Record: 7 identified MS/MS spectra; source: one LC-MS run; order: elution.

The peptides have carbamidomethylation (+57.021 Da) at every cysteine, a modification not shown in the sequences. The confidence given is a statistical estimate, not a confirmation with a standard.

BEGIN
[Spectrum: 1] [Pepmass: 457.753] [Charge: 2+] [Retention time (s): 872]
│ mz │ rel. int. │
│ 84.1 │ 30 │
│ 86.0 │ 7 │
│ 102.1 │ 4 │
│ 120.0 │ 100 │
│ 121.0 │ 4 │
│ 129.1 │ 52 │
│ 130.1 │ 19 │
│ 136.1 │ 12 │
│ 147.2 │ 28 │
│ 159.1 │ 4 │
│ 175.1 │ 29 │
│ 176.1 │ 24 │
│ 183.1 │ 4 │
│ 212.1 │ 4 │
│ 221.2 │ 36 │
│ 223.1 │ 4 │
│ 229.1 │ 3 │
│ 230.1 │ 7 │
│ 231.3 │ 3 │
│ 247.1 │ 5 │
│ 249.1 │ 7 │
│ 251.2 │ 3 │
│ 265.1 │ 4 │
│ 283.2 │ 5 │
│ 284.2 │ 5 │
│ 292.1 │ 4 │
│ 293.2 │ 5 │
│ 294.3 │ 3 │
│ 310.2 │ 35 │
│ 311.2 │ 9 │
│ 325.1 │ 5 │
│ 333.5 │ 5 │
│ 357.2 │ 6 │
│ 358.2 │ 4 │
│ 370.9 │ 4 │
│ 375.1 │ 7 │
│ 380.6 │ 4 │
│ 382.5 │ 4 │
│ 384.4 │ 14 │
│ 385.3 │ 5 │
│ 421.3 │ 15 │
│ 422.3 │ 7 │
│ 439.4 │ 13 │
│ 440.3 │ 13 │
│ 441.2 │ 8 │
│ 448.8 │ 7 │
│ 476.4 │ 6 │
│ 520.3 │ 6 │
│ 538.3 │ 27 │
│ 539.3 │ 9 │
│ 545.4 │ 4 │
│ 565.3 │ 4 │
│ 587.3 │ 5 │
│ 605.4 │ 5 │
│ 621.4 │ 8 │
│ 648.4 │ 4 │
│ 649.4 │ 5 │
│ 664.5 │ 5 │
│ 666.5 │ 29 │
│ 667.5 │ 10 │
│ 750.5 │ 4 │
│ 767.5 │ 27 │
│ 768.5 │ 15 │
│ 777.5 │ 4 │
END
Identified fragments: y1-18 at 129.1, imm Y at 136.1, y1 at 147.2, a2 at 221.2, b2 at 249.1, y2-17 at 293.2, y2 at 310.2, y6(2+) at 384.4, y3-18 at 421.3, y3 at 439.4, b4 at 476.4, y4-18 at 520.3, y4 at 538.3, y4 M+1 at 539.3, b5-18 at 587.3, b5 at 605.4, y5-18 at 648.4, y5-17 at 649.4, y5 at 666.5, y5 M+1 at 667.5, y6 at 767.5, b6 at 768.5
Peptide call: FTKVEYK (99%)
Organism: Toxoplasma gondii
Order not shown by the fragments: none

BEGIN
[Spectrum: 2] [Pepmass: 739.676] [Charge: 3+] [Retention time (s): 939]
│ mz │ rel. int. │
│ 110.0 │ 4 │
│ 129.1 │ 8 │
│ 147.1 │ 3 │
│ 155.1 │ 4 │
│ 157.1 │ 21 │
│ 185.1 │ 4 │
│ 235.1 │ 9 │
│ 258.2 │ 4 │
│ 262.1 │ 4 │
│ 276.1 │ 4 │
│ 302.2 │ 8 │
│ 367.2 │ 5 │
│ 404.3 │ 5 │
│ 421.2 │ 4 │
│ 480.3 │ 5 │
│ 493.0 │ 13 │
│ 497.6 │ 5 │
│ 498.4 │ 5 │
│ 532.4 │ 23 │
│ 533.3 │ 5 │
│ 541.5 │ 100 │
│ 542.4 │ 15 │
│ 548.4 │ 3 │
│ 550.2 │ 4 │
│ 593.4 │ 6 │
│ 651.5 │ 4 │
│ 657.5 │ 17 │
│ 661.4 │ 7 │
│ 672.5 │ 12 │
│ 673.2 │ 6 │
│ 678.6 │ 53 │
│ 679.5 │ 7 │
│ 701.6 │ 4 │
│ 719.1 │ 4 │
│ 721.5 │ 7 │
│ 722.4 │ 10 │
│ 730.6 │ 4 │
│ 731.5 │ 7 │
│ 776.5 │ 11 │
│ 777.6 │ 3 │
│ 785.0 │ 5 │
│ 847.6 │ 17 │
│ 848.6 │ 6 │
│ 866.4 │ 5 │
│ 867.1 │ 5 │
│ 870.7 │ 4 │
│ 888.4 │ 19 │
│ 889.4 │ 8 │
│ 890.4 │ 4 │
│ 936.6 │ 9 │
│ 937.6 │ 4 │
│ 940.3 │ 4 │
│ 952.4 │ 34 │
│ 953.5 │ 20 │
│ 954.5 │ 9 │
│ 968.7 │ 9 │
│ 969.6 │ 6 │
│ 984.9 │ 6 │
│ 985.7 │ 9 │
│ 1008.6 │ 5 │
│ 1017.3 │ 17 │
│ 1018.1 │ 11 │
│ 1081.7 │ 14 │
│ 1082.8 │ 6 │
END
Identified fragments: y1 at 147.1, a2 at 157.1, b2 at 185.1, y2 at 276.1, y3 at 404.3, y8(2+) at 493.0, y4 at 532.4, y4 M+1 at 533.3, y9(2+) at 541.5, y5 at 661.4, y17(3+) at 678.6, b13(2+) at 721.5, y6 at 776.5, y6 M+1 at 777.6, y13(2+) at 785.0, y7 at 847.6, y7 M+1 at 848.6, y15(2+) at 940.3, y16(2+) at 968.7, y17(2+) at 1017.3, y9 at 1081.7, y9 M+1 at 1082.8
Peptide call: AIPGM[Oxidation]YNEEDPHADEKKEK (99%)
Organism: Toxoplasma gondii
Order not shown by the fragments: A1-I2, M5-Y6, N7-D10

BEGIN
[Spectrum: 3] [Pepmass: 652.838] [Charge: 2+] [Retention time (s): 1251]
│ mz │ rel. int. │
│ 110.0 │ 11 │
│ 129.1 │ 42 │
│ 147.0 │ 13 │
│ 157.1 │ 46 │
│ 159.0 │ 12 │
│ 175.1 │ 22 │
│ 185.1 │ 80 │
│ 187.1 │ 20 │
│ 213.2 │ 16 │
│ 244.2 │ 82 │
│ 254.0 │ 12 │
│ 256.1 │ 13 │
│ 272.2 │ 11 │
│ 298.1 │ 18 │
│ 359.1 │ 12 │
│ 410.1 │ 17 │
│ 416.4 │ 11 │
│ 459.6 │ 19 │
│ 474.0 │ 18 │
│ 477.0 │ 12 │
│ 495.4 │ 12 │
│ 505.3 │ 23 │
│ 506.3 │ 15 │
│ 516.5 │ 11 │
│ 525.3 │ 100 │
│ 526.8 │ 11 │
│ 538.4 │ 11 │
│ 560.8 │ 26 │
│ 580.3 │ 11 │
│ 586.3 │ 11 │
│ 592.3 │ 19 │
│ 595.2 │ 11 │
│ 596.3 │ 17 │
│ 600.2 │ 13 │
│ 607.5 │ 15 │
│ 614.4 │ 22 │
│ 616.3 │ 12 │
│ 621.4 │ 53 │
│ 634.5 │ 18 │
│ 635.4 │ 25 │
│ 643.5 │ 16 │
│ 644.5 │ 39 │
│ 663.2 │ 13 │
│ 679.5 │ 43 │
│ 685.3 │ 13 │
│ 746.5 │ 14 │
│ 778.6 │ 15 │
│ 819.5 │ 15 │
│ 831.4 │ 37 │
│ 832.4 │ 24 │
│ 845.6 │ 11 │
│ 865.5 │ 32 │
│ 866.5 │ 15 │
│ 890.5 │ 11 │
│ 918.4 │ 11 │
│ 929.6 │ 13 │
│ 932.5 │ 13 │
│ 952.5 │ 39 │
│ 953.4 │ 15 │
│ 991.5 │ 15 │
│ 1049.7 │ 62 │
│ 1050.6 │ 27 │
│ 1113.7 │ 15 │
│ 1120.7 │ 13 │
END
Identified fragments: y1-18 at 129.1, y1 at 147.0, a2 at 157.1, b2 at 185.1, b3 at 256.1, y10(2+) at 477.0, y5 at 505.3, y11(2+) at 525.3, y12(2+) at 560.8, y6 at 592.3, y13(2+) at 596.3, y7 at 679.5, y8 at 778.6, y9 at 865.5, y9 M+1 at 866.5, y10 at 952.5, y10 M+1 at 953.4, y11 at 1049.7, y11 M+1 at 1050.6
Peptide call: LAAPSSVSSPSSSK (99%)
Organism: Toxoplasma gondii
Order not shown by the fragments: P10-S13

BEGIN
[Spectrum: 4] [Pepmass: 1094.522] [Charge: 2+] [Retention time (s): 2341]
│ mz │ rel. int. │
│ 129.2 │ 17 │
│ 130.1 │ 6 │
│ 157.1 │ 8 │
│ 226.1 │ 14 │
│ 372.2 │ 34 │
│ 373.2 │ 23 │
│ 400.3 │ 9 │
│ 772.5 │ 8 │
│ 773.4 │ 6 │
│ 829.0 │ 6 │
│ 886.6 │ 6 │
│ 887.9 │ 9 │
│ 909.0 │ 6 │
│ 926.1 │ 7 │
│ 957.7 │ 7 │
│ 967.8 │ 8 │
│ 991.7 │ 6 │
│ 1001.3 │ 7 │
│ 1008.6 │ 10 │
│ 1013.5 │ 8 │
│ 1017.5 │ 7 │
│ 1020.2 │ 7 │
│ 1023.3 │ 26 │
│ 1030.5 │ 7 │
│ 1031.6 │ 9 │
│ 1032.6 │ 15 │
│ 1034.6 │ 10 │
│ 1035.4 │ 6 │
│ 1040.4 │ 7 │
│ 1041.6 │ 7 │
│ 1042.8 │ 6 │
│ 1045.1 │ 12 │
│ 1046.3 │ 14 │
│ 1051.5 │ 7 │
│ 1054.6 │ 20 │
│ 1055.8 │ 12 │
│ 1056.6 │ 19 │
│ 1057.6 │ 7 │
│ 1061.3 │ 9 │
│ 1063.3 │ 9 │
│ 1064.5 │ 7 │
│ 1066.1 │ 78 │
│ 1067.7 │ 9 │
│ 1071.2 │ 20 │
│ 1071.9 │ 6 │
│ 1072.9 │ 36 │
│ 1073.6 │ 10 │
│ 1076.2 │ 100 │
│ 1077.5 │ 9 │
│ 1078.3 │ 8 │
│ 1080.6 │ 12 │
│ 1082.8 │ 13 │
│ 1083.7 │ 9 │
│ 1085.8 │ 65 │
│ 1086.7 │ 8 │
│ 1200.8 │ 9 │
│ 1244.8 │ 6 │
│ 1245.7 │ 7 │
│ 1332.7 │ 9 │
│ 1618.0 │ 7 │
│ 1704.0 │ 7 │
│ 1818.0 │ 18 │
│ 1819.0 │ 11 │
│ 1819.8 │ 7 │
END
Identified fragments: a2 or y1-18 at 129.2, b2 at 157.1, y3 at 372.2, y8 at 886.6, y9 at 1001.3, b11-18 at 1056.6, b11-18 M+1 at 1057.6, y20(2+) at 1066.1, prec-18(2+) at 1085.8
Peptide call: GVTDISAADDELDDGRADPKK (90%)
Organism: Toxoplasma gondii
Order not shown by the fragments: T3-L12, D14-D18, P19-K21

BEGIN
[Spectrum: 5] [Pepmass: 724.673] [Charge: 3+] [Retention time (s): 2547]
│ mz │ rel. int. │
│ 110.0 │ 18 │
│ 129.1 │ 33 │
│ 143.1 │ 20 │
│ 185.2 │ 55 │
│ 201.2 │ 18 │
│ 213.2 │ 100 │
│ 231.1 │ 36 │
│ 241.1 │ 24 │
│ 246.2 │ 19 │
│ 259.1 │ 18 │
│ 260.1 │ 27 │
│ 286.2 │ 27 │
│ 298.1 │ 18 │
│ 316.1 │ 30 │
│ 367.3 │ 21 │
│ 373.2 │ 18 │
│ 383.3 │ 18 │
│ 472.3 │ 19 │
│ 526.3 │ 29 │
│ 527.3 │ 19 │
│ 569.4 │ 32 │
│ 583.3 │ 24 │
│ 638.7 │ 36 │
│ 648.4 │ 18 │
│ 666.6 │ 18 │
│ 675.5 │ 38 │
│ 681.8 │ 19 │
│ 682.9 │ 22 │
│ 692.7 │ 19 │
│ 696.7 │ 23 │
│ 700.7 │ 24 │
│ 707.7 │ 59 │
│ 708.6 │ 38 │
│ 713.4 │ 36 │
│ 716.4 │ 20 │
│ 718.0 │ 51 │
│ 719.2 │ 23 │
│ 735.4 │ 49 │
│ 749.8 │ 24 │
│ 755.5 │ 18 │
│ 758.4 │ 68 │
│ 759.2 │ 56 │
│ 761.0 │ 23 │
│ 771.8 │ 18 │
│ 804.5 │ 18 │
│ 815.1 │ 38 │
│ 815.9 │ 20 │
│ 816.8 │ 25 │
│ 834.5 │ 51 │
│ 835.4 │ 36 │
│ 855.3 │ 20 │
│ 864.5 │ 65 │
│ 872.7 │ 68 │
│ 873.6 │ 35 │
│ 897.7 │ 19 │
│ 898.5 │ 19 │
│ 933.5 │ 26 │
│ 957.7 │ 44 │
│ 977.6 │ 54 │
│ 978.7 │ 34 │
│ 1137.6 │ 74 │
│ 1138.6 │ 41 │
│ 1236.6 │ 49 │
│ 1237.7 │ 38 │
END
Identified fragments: imm H at 110.0, y1-18 at 129.1, a2 at 231.1, b2-18 at 241.1, y2 at 246.2, b2 at 259.1, b3-18 at 298.1, b3 at 316.1, y14(3+) at 472.3, b5-18 at 526.3, y20(3+) at 681.8, y14(2+) at 707.7, b7 or y15(2+) at 758.4, y16(2+) at 815.1, y8 at 834.5, y17(2+) at 872.7, y9 at 933.5, y19(2+) at 957.7
Peptide call: EEGLDLTGGDDHVGTSSQQVK (90%)
Organism: Toxoplasma gondii
Order not shown by the fragments: L6-T7, G8-H12, G14-Q19, V20-K21

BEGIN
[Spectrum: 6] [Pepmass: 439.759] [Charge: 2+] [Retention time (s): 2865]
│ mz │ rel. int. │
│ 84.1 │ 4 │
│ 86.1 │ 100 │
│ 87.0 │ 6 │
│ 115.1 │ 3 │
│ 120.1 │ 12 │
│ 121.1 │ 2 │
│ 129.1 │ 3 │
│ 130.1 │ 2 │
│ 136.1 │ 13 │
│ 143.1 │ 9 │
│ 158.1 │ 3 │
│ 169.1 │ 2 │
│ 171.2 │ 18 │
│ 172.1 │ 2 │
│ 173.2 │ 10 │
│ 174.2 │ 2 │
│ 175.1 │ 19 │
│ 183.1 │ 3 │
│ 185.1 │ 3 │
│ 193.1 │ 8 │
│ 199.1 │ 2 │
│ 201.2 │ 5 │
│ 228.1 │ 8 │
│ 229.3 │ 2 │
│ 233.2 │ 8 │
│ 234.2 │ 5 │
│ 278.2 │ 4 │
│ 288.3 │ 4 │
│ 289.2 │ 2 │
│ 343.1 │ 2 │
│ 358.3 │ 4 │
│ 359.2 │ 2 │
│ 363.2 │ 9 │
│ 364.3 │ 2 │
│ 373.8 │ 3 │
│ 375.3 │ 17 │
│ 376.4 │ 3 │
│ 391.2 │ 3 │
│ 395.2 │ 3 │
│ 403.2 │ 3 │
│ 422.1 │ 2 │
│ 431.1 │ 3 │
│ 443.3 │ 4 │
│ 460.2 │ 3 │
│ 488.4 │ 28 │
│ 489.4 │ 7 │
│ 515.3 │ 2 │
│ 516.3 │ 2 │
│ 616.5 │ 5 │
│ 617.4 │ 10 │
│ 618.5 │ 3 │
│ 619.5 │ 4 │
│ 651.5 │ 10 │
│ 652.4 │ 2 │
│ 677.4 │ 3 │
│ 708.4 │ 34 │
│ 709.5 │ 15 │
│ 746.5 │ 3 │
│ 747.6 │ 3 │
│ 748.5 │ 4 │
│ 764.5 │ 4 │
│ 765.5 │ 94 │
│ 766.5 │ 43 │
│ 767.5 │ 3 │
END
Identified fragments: imm Y at 136.1, a2 at 143.1, b2 at 171.2, y1 at 175.1, b3 at 228.1, y2 at 288.3, y3-17 at 358.3, a4 at 363.2, y3 at 375.3, y3 M+1 at 376.4, b4 at 391.2, y4 at 488.4, y4 M+1 at 489.4, y5 at 651.5, y5 M+1 at 652.4, y6 at 708.4, y6 M+1 at 709.5, y7-17 at 748.5, y7 at 765.5, y7 M+1 at 766.5
Peptide call: LGGYLSLR (99%)
Organism: Toxoplasma gondii
Order not shown by the fragments: none

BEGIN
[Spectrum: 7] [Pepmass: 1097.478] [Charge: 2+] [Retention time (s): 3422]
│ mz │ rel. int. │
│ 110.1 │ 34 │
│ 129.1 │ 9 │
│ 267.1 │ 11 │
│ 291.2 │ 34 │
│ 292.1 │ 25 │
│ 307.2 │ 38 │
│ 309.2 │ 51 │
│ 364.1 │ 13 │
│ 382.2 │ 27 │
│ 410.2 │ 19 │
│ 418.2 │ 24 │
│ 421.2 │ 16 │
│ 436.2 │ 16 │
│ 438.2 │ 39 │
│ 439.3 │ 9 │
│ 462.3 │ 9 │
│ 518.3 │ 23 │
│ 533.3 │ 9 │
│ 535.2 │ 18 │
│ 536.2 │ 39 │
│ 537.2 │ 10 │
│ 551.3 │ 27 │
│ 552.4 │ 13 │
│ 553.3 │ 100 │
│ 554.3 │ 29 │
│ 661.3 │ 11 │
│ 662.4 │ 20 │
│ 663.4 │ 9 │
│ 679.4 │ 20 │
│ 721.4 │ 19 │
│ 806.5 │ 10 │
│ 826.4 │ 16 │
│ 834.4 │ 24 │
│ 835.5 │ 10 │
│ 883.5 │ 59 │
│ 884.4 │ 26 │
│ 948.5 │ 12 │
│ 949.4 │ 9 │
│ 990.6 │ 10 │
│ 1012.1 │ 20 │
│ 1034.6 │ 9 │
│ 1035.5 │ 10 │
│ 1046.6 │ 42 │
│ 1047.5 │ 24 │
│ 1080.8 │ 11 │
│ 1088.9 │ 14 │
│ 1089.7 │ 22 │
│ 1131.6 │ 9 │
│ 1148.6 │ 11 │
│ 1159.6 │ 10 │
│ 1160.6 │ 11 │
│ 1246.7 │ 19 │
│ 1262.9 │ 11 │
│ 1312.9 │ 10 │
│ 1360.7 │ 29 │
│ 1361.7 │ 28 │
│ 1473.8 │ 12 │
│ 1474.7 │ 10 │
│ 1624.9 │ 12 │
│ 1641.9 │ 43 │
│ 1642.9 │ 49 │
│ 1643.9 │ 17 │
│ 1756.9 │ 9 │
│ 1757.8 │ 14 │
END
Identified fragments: imm H at 110.1, y1-18 at 129.1, b3-18 at 291.2, y2 at 307.2, b3 at 309.2, a4 at 410.2, y3-18 at 418.2, b4-17 at 421.2, y3 at 436.2, b4 at 438.2, b4 M+1 at 439.3, b10(2+) at 518.3, y4-18 at 533.3, b5-18 at 535.2, b5-17 at 536.2, b5-17 M+1 at 537.2, y4 at 551.3, y4 M+1 at 552.4, b5 at 553.3, b5 M+1 at 554.3, y5-18 at 661.3, y5-17 at 662.4, y5-17 M+1 at 663.4, y5 at 679.4, b7 at 721.4, a8 at 806.5, y6 at 826.4, b8 at 834.4, b8 M+1 at 835.5, y7 at 883.5, y7 M+1 at 884.4, b9 at 948.5, b9 M+1 at 949.4, y17(2+) at 1012.1, b10 at 1035.5, y8 at 1046.6, y8 M+1 at 1047.5, prec-18(2+) at 1088.9, b11-17 at 1131.6, b11 at 1148.6, y9 at 1159.6, y10 at 1246.7, y11 at 1360.7, y11 M+1 at 1361.7, y12 at 1473.8, y12 M+1 at 1474.7, y14 at 1641.9, y14 M+1 at 1642.9, y15 at 1756.9
Peptide call: GNHEDPAINSLYGFQDECK (99%)
Organism: Toxoplasma gondii
Order not shown by the fragments: G1-N2, P6-A7, C18-K19

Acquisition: The sample was taken from Toxoplasma gondii. The protease here was trypsin. Instrument | Orbitrap Eclipse. The fragment scans are low resolution (about ±0.5 m/z).